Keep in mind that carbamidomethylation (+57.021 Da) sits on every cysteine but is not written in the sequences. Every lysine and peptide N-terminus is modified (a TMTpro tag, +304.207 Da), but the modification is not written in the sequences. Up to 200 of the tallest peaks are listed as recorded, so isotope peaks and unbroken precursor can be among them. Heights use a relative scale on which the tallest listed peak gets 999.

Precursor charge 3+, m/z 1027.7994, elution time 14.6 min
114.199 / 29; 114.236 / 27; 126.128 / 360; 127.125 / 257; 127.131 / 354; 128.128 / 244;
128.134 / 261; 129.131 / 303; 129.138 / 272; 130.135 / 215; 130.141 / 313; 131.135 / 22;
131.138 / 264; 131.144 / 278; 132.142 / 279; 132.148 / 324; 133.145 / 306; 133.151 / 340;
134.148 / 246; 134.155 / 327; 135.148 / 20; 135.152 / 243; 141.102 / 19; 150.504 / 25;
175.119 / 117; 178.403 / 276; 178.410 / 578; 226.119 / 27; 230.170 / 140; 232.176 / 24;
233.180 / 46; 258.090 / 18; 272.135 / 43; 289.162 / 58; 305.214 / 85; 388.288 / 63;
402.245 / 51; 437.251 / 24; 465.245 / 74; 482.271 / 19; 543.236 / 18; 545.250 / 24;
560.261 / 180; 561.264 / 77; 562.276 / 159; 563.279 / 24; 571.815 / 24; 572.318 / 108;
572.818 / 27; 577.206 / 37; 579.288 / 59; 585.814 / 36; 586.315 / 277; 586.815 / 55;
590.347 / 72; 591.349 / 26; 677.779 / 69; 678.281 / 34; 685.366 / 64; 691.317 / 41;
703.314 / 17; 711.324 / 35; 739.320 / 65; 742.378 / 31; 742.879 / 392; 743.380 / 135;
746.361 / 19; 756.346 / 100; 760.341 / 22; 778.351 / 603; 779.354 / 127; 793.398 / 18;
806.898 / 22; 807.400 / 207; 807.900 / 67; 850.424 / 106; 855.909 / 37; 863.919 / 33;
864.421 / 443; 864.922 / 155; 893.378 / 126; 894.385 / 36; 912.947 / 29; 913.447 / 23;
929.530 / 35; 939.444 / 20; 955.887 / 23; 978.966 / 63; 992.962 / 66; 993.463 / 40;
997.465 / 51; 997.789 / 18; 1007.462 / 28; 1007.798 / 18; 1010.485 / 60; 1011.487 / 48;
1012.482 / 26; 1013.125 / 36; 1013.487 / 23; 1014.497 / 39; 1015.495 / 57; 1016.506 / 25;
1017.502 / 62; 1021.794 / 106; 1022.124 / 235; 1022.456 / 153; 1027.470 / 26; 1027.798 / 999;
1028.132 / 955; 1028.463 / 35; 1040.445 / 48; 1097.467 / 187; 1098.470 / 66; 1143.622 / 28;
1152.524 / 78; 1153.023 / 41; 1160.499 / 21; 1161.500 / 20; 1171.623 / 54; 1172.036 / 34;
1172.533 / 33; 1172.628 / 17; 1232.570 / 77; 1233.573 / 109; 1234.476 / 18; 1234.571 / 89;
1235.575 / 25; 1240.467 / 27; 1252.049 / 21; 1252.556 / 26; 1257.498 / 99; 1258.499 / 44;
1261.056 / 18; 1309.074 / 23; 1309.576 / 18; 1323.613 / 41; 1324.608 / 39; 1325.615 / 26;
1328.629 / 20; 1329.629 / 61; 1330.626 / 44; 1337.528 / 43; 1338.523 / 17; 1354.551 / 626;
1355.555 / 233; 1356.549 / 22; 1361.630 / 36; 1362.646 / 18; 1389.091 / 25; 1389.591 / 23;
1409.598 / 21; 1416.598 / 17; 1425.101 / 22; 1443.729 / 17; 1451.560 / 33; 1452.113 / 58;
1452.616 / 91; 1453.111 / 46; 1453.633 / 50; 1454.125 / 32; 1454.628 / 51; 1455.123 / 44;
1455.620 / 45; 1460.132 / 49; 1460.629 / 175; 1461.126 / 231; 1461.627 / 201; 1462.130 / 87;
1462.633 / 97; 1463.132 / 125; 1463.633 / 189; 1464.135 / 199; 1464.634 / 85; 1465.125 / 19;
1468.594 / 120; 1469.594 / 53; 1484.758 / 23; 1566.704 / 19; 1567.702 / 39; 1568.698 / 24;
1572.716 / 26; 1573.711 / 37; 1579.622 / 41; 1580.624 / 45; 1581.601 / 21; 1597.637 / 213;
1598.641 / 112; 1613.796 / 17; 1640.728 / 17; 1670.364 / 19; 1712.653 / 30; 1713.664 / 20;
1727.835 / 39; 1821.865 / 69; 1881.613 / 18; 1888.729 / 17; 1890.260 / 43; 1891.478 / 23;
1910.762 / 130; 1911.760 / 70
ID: CNCKPTDENPCGFDSECLNR
Est. probability: 99%
Other contenders: nothing close
Molecular formula: C112[13C]14H199N33[15N]4O44S4
Mass error: +1.9 ppm
Backbone bonds with an ion: 18 of 19
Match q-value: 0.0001
From protein: Histone-lysine N-methyltransferase NSD2 (NSD2, O96028)
Position in protein: 1016-1035
Species: Homo sapiens
Annotated peaks:
- 1027.798: precursor^3+
- 1028.132: precursor^3+ iso1
- 1354.551: y11
- 778.351: y6
- 864.421: b9^2+
- 742.879: b7^2+
- 126.128: tag reporter
- 127.131: tag reporter
- 133.151: tag reporter
- 134.155: tag reporter
- 132.148: tag reporter
- 130.141: tag reporter
- 133.145: tag reporter
- 129.131: tag reporter
- 132.142: tag reporter
- 131.144: tag reporter
- 586.315: b4^2+
- 129.138: tag reporter
- 131.138: tag reporter
- 128.134: tag reporter
- 127.125: tag reporter
- 134.148: tag reporter
- 128.128: tag reporter
- 135.152: tag reporter
- 1022.124: precursor-NH3^3+
- 1355.555: y11 iso1
- 130.135: tag reporter
- 1597.637: y13
- 807.400: b8^2+
- 1097.467: y9
- 562.276: y4
- 864.922: b9^2+ iso1
- 1022.456: precursor-NH3^3+ iso1
- 743.380: b7^2+ iso1
- 1910.762: y16
- 779.354: y6 iso1
- 893.378: y7
- 1468.594: y12
- 175.119: y1
- 1598.641: y13 iso1
- 1021.794: precursor-H2O^3+
- 1257.498: y10
- 305.214: tag ion
- 1152.524: b14^2+
- 465.245: b1
- 1911.760: y16 iso1
- 677.779: y11^2+
- 807.900: b8^2+ iso1
- 992.962: b11^2+
- 1098.470: y9 iso1
- 739.320: b3
- 685.366: b6^2+
- 579.288: b2
- 289.162: y2
- 586.815: b4^2+ iso1
- 1171.623: b4
- 1469.594: y12 iso1
- 402.245: y3
- 1040.445: y8
- 1580.624: y13-NH3
- 1258.499: y10 iso1
- 272.135: y2-NH3
- 1337.528: y11-NH3
- 1579.622: y13-H2O
- 1153.023: b14^2+ iso1
- 691.317: y5
- 993.463: b11^2+ iso1
- 1727.835: b9
- 577.206: int PCGFD
- 855.909: b9-NH3^2+
- 894.385: y7 iso1
- 711.324: a3
- 1028.463: precursor^3+ iso2
- 1172.036: y17^2+
- 678.281: y11^2+ iso1
- 1451.560: y12-NH3
- 1172.533: y17^2+ iso1
- 1712.653: y14
- 912.947: b10^2+
- 1143.622: a4
- 1240.467: y10-NH3
- 1252.556: y18^2+ iso1
- 563.279: y4 iso1
- 545.250: y4-NH3
- 437.251: a1
- 1309.074: y19^2+
- 1484.758: b7
- 955.887: y16^2+
- 913.447: b10^2+ iso1
- 131.135: tag reporter
- 760.341: y6-H2O
- 1356.549: y11 iso2
- 1252.049: y18^2+
- 1713.664: y14 iso1
- 135.148: tag reporter
- 1309.576: y19^2+ iso1
- 258.090: int PC
- 1613.796: b8
- 1338.523: y11-NH3 iso1
- 1172.628: b4 iso1

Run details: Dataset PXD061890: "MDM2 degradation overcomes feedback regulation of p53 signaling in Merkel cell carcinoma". Sample organism: Homo sapiens. For digestion, trypsin was used. Acquisition: HCD on Orbitrap Fusion Lumos.